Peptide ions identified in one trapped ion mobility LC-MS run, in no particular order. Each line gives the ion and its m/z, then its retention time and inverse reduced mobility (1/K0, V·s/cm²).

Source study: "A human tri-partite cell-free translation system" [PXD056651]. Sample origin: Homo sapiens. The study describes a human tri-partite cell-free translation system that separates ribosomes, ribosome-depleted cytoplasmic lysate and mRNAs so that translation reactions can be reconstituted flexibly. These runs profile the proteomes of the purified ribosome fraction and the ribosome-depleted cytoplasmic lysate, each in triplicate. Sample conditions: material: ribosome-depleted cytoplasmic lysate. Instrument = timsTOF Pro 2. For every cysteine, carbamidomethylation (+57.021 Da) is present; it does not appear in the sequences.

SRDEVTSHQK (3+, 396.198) RT 5.5 min; 1/K0 = 0.695
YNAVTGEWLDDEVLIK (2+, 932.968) RT 93.5 min; 1/K0 = 1.146
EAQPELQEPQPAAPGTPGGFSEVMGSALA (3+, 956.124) RT 102.7 min; 1/K0 = 1.053
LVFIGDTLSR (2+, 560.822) RT 75.6 min; 1/K0 = 0.887
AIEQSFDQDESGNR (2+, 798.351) RT 31.0 min; 1/K0 = 1.008
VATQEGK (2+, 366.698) RT 4.9 min; 1/K0 = 0.715
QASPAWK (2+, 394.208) RT 18.6 min; 1/K0 = 0.750
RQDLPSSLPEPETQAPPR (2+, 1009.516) RT 52.7 min; 1/K0 = 1.145
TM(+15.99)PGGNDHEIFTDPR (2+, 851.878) RT 36.6 min; 1/K0 = 1.043
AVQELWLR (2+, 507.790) RT 64.6 min; 1/K0 = 0.846
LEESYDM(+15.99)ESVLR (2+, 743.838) RT 49.0 min; 1/K0 = 0.989
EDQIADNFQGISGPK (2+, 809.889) RT 60.3 min; 1/K0 = 1.042
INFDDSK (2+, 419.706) RT 24.3 min; 1/K0 = 0.747
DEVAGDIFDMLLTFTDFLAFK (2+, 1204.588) RT 108.7 min; 1/K0 = 1.297
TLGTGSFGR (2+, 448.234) RT 32.4 min; 1/K0 = 0.786
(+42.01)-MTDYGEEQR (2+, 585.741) RT 38.4 min; 1/K0 = 0.891
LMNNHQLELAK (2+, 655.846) RT 35.2 min; 1/K0 = 0.962
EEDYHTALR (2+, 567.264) RT 20.7 min; 1/K0 = 0.855
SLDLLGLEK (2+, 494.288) RT 77.5 min; 1/K0 = 0.828
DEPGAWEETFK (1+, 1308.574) RT 61.7 min; 1/K0 = 1.547
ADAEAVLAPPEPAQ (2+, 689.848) RT 66.5 min; 1/K0 = 0.998
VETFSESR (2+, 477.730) RT 20.0 min; 1/K0 = 0.811
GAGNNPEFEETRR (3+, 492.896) RT 17.5 min; 1/K0 = 0.742
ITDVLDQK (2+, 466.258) RT 36.0 min; 1/K0 = 0.796
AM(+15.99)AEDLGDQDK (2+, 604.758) RT 15.5 min; 1/K0 = 0.873
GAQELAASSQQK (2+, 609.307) RT 14.7 min; 1/K0 = 0.931
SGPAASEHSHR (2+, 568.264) RT 2.9 min; 1/K0 = 0.864
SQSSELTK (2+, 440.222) RT 9.8 min; 1/K0 = 0.759
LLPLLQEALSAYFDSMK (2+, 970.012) RT 106.0 min; 1/K0 = 1.260
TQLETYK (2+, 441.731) RT 19.4 min; 1/K0 = 0.788
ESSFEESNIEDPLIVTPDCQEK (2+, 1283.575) RT 81.0 min; 1/K0 = 1.279
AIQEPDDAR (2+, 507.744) RT 16.6 min; 1/K0 = 0.809
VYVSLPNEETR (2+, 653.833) RT 53.1 min; 1/K0 = 0.940
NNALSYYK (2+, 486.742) RT 30.6 min; 1/K0 = 0.823
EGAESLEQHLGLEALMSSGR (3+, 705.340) RT 85.2 min; 1/K0 = 0.947
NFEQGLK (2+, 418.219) RT 25.4 min; 1/K0 = 0.755
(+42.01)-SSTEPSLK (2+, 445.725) RT 45.3 min; 1/K0 = 0.823
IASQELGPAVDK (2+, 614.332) RT 37.2 min; 1/K0 = 0.906
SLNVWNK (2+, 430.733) RT 39.8 min; 1/K0 = 0.757
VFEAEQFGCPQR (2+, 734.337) RT 51.1 min; 1/K0 = 0.979
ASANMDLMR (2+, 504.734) RT 38.5 min; 1/K0 = 0.819
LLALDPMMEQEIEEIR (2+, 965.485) RT 104.0 min; 1/K0 = 1.179
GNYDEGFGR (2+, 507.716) RT 26.7 min; 1/K0 = 0.824
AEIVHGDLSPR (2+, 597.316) RT 30.2 min; 1/K0 = 0.955
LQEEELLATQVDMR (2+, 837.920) RT 72.4 min; 1/K0 = 1.064
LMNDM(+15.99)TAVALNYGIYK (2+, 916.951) RT 76.1 min; 1/K0 = 1.095
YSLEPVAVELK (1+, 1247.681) RT 74.3 min; 1/K0 = 1.549
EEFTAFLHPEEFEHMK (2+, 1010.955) RT 80.2 min; 1/K0 = 1.157
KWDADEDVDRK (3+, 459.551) RT 16.0 min; 1/K0 = 0.755
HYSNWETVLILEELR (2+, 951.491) RT 99.1 min; 1/K0 = 1.147
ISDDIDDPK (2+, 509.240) RT 25.0 min; 1/K0 = 0.822
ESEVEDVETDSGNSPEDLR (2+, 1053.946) RT 47.0 min; 1/K0 = 1.154
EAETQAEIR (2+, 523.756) RT 16.2 min; 1/K0 = 0.823
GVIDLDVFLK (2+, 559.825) RT 103.1 min; 1/K0 = 0.877